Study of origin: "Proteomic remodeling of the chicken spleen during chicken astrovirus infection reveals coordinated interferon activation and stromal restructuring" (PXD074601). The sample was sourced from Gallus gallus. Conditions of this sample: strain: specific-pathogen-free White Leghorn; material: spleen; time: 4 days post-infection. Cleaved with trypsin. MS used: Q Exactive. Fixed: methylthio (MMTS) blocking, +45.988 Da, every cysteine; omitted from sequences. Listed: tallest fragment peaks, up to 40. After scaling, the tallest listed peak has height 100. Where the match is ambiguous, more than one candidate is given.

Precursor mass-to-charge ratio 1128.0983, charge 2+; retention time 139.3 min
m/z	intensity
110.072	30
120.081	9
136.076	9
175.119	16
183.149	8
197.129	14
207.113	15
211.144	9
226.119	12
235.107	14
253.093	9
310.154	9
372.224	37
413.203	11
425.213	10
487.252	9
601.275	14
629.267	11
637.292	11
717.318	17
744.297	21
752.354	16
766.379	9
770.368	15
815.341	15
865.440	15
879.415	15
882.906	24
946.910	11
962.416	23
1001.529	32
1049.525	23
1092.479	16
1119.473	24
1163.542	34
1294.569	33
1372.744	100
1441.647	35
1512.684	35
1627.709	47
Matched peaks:
- 372.224: y3 +PQK
- 487.252: y4 +D
- 879.415: y8
- 1049.525: y10 +GL
- 1372.744: y13 +PLL
- 197.129: b2 +VP
- 770.368: b8
- 752.354: b8-H2O
- 865.440: b9-H2O
- 413.203: PLSD internal
- 136.076: immonium Y
Candidate: VPLSDGNSIPLLGLGTYADPQK - 0.90
Calculated mass: 2254.1845 Da
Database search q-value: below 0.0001
Protein: Aldo-keto reductase family 1 member D1 (AKR1D1, A0A8V0YD87)
Probable second peptide in the scan: SFEAGHDAFMAEFVYEYSR, 2+, precursor 1128.49. Ions: y1 175.119, b2 235.107, y3 425.213, b6 629.267, y5 717.318, b7 744.297, y9 1163.542, y10 1294.569, y11 1441.647, y12 1512.684, y13 1627.709